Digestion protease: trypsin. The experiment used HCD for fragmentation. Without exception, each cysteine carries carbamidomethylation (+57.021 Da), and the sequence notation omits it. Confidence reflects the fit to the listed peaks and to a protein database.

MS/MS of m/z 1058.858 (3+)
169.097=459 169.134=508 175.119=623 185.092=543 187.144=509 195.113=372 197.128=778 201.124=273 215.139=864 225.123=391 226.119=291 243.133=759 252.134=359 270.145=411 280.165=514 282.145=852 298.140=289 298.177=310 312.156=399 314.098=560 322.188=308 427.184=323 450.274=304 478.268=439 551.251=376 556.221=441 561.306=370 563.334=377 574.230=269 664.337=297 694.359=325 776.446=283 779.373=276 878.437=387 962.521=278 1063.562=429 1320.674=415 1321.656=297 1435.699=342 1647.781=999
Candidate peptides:
- DLEDVIITPSPVTFPDDQETWNVQLFR (confidence 90%)
Chemical formula: C144H216N34O47 | Calculated mass: 3173.5557 Da | Explained intensity: 34% | Cleavages seen: 9 of 26 | Neutral mass: 3173.552 Da | Order not fixed by the main ion series: D1-F14, P15-D16, Q18-E19, N22-V23, Q24-L25
Annotated peaks:
175.119	y1
201.124	a2
280.165	int PVT-H2O
282.145	int PSP
298.177	int PVT
322.188	y2
563.334	y4
776.446	y6
962.521	y7
1063.562	y8
1320.674	y10
1435.699	y11
1647.781	y13